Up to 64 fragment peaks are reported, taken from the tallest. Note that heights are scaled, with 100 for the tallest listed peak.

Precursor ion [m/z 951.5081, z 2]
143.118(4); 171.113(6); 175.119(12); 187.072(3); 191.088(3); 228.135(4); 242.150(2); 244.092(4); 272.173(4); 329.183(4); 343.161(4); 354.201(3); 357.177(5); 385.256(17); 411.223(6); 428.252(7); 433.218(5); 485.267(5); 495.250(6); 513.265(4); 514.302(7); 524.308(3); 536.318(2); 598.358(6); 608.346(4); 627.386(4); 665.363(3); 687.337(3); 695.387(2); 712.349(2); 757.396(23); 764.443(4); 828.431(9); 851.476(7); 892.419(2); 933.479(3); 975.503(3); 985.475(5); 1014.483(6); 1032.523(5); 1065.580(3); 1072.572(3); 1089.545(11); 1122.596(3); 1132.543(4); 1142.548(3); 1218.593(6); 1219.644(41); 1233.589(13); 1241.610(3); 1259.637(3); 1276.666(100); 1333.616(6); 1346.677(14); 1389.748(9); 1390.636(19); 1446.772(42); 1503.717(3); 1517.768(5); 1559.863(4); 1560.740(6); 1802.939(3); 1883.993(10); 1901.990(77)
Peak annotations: 175.119 y1, 385.256 y3, 514.302 y4, 627.386 y5, 764.443 y6, 851.476 y7, 1065.580 y9, 1122.596 y10, 1219.644 y11, 1276.666 y12, 1389.748 y13, 695.387 y13(2+), 1446.772 y14, 1559.863 y15, 1802.939 y18, 343.161 b4, 513.265 b6, 1517.768 b16, 1259.637 y12-NH3, 495.250 b6-H2O, 608.346 b7-H2O, 665.363 b8-H2O, 143.118 GL-CO internal, 171.113 GL internal, 187.072 GE internal, 228.135 GLG internal, 244.092 GEG internal, 357.177 GEGL internal
Suggested sequence: VGEGLGIGPGDVSHLEPLR
ID confidence: high
PTMs: none
Matched intensity: 52%
Cleavages seen: 14 of 18
From protein: catalase (katA1, A0ABY3YXX9)
Residues: 493-511
Protein's organism: Streptomyces rimosus
Precursor neutral mass: 1901.002 Da
Residues the ladder does not order: G2-G4, D11-V12, P17-L18

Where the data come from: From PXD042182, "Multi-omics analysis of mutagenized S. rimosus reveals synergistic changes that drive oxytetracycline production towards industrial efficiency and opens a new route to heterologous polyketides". Species: Streptomyces rimosus subsp. rimosus. Recorded for this sample: material: cells. Protease: trypsin. Instrument used: Q Exactive HF. Fragment peaks have been charge-reduced to 1+ wherever their charge could be determined.